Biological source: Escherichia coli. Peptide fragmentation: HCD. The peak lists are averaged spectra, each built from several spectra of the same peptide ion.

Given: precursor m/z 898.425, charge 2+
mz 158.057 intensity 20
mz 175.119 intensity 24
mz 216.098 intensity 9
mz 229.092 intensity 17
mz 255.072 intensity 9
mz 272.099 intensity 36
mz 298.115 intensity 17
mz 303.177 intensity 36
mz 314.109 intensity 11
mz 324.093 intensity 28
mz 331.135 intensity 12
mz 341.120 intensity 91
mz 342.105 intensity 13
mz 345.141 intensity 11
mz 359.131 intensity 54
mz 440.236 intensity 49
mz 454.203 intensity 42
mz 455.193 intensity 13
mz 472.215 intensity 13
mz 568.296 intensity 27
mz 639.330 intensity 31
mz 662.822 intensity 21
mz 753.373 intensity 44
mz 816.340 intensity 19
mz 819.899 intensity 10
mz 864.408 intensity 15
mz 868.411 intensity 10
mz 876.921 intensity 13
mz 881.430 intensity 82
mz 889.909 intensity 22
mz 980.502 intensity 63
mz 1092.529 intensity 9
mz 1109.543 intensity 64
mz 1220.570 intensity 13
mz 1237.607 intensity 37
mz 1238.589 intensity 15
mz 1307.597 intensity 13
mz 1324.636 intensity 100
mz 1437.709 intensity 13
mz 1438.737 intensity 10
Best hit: (carb)-NNSLSQEVQNAQHQR
Match confidence: secure, 99%
Modified residues: carbamylation on the N-terminus
Monoisotopic mass: 1794.8357 Da
Share of listed intensity explained: 89%
Cleavages seen: 14 of 14
Protein match: Cell division protein ZapB (zapB, P0AF36)
Protein positions: 36-50
Stretches of unproven order: none
Fragment assignments: 175.119 -> y1 +R | 303.177 -> y2 +Q | 440.236 -> y3 +H | 568.296 -> y4 +Q | 639.330 -> y5 +A | 753.373 -> y6 +N | 881.430 -> y7 +Q | 980.502 -> y8 +V | 1109.543 -> y9 +E | 1237.607 -> y10 +Q | 1324.636 -> y11 +S | 662.822 -> y11++ | 1437.709 -> y12 +L | 819.899 -> y14++ +NS | 158.057 -> b1 +(carb)-N | 272.099 -> b2 +N | 359.131 -> b3 +S | 472.215 -> b4 +L | 816.340 -> b7 +SQE | 864.408 -> y7-NH3 | 1092.529 -> y9-NH3 | 1220.570 -> y10-NH3 | 1307.597 -> y11-NH3 | 255.072 -> b2-NH3 | 341.120 -> b3-H2O | 342.105 -> b3-NH3 | 454.203 -> b4-H2O | 455.193 -> b4-NH3 | 331.135 -> a3 | 889.909 -> precursor-NH3++ | 216.098 -> SQ internal | 345.141 -> SQE internal